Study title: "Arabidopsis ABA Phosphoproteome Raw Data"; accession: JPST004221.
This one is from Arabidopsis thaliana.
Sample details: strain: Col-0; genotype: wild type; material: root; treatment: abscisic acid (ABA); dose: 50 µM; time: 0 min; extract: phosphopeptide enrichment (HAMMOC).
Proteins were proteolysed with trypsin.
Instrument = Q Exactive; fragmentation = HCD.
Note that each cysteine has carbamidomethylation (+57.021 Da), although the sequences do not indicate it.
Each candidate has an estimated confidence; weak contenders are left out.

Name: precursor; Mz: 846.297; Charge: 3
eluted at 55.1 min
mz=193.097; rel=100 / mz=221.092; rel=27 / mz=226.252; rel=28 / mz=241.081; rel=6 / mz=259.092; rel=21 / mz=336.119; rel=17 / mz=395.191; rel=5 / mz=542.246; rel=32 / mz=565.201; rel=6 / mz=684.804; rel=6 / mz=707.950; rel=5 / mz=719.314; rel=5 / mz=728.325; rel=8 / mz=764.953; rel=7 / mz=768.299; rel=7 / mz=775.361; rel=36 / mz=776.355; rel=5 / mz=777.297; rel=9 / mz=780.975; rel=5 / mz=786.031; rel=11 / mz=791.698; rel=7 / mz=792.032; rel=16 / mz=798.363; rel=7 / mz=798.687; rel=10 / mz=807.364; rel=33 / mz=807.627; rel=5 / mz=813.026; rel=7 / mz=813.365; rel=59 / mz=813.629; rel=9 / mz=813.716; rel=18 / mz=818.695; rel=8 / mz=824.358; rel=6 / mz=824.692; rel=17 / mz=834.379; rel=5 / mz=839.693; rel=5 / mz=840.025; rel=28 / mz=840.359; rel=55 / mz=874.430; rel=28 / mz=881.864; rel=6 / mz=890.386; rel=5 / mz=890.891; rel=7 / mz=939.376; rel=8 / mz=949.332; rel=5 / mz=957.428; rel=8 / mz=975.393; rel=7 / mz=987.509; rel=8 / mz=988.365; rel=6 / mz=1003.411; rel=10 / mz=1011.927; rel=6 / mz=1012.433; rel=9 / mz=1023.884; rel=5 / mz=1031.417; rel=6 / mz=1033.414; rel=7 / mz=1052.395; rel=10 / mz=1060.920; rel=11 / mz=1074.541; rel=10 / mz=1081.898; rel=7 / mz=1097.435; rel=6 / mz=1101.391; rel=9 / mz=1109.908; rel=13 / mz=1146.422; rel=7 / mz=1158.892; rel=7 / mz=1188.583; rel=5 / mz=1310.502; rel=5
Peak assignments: 542.246: y5, 565.201: y9++, 1101.391: y18++, 1158.892: y19++, 221.092: b2, 336.119: b3, 259.092: y2-H2O, 1031.417: y9-H3PO4, 988.365: y16-H3PO4++, 1023.884: y17-H3PO4++, 1052.395: y18-H3PO4++, 1109.908: y19-H3PO4++, 1310.502: b12-H3PO4, 949.332: b16-H3PO4++, 1081.898: b19-H3PO4++, 1146.422: b20-H3PO4++, 193.097: a2, 813.629: p-H3PO4+++, 395.191: int(PPAE)
Top candidate: GYDGADS[Phospho]PIRES[Phospho]PS[Phospho]RS[Phospho]PPAEE, probability 0.40; alternatively GYDGADS[Phospho]PLRES[Phospho]PS[Phospho]RS[Phospho]PPAEE, probability 0.40; alternatively another sequence or form, probability 0.20
The sequence fits with Ile and with Leu.